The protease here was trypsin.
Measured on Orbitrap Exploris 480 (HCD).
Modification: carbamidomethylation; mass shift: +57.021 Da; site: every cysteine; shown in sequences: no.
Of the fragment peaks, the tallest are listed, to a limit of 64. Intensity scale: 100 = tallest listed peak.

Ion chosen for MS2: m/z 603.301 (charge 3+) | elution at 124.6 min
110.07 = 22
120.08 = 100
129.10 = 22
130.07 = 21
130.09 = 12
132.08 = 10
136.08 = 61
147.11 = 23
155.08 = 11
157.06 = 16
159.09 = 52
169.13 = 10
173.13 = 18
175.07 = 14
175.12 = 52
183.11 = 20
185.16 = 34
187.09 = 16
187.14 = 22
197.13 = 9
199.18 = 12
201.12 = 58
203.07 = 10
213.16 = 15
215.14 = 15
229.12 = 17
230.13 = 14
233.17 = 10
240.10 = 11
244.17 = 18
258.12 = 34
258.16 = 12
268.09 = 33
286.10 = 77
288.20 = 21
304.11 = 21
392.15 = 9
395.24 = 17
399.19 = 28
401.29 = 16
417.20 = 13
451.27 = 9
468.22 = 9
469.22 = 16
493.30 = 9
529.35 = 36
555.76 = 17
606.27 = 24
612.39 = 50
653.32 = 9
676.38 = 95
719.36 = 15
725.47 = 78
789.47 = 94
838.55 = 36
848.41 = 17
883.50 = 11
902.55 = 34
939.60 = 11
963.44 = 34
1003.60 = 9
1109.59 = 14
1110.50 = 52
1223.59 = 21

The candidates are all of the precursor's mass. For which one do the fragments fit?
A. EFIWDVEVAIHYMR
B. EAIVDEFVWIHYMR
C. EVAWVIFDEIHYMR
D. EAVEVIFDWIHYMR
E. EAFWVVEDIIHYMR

C

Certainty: 0.99
Identified fragments:
| m/z | ion |
|---|---|
| 175.12 | y1 |
| 469.22 | y3 |
| 719.36 | y5 |
| 848.41 | y6 |
| 963.44 | y7 |
| 1110.50 | y8 |
| 555.76 | y8^2 |
| 1223.59 | y9 |
| 229.12 | b2 |
| 653.32 | y10-17^2 |
| 468.22 | b4-18 |
| 201.12 | a2 |
| 392.15 | int FDE |
| 110.07 | immonium H |
| 120.08 | immonium F |
| 136.08 | immonium Y |
| 159.09 | immonium W |